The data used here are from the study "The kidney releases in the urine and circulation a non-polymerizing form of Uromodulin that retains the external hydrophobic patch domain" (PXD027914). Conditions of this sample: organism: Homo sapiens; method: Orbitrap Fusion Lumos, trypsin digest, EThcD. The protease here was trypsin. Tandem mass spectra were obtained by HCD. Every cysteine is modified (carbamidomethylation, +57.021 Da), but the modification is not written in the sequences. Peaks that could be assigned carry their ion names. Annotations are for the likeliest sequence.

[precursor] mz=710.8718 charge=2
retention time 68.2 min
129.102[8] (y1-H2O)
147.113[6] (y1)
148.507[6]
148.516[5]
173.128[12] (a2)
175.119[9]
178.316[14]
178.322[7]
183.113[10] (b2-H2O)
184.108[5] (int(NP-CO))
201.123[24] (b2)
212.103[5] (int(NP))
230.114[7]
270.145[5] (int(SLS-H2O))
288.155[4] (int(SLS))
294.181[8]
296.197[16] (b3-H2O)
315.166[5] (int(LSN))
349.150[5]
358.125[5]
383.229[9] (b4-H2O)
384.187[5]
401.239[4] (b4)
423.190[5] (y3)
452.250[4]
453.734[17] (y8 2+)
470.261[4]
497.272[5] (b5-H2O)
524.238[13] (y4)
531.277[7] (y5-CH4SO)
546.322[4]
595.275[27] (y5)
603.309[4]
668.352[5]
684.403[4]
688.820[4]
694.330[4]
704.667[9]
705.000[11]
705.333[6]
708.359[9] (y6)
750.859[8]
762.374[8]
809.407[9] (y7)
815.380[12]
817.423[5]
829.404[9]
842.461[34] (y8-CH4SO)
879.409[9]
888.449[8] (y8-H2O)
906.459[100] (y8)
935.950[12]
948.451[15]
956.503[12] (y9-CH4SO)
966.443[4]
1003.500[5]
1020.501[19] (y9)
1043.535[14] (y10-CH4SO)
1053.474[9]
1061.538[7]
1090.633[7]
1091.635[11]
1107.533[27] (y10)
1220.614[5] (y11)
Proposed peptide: LSLSNPTIATM[Oxidation]EK, 0.99
Formula: C60H105N15O22S; Monoisotopic mass: 1419.7279 Da; Error: +0.8 ppm; Matched intensity: 63%; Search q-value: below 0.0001; Observed mass: 1419.729 Da